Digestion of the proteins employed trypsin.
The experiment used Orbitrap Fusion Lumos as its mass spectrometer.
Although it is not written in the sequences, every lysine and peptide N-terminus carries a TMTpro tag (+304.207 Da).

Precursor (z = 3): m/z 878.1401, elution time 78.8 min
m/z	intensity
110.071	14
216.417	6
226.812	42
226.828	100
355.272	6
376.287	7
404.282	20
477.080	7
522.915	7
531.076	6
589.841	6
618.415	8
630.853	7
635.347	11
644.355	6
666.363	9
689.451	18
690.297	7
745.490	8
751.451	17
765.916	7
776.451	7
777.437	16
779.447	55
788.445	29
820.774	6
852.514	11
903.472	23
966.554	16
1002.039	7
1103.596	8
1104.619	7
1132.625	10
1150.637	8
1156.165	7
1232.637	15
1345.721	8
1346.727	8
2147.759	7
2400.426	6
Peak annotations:
  110.071 H immonium
  376.287 a1+
  404.282 b1+
  618.415 b3+
  635.347 b9-H2O++
  644.355 b9++
  689.451 b4+
  788.445 y8+
  852.514 b5+
  903.472 y9+
  966.554 b6+
  1103.596 y11+
  1132.625 b8-H2O+
  1150.637 b8+
  1232.637 y12+
  1345.721 y13+
  1346.727 y13+ M+1
What it could be:
1) VTLAYNPSHLETVN[Deamidated]AVALGMAR (confidence 99%)
Modified residues: deamidation on N14 | Chemical formula: C110[13C]7H191N29[15N]2O35S | Calculated mass: 2631.4015 Da | Share of listed intensity explained: 39% | Backbone bonds with an ion: 11 of 21 | From protein: oxoglutarate dehydrogenase (succinyl-transferring) (sucA, Q6MJP2)